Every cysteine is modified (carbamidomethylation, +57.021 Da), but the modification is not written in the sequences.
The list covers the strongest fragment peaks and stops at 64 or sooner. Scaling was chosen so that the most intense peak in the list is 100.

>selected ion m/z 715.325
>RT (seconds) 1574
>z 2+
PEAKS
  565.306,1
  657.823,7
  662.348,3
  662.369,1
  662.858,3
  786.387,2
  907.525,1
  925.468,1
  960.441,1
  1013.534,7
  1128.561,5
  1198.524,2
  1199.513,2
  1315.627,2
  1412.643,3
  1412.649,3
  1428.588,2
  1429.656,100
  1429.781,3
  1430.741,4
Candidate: DADDARYYLDGR
Confidence: highly likely, 90%
Also possible: none in contention
Mods: none | Monoisotopic mass: 1428.6270 Da | Explained intensity: 11% | Bonds covered: 4 of 11 | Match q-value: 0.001 | Stretches of unproven order: D1-D3, A5-R6, Y7-D10, G11-R12
Ions assigned: 1013.534 (y8), 1128.561 (y9), 1198.524 (b10), 786.387 (y6), 925.468 (y7-NH3)

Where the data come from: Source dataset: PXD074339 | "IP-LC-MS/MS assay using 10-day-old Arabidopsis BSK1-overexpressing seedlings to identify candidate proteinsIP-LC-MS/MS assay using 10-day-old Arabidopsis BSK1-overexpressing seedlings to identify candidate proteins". Material from Arabidopsis thaliana was analysed. Seedling proteins extracted in sucrose/Tris buffer, anti-GFP magnetic bead immunoprecipitation, DTT reduction, iodoacetamide alkylation, trypsin digestion; Easy-nLC 1200 coupled to timsTOF Pro LC-MS/MS. Recorded for this sample: material: seedlings; time: 10 days; extract: anti-GFP immunoprecipitation. The protease used was trypsin. Fragmentation by CID; spectra measured on timsTOF Pro.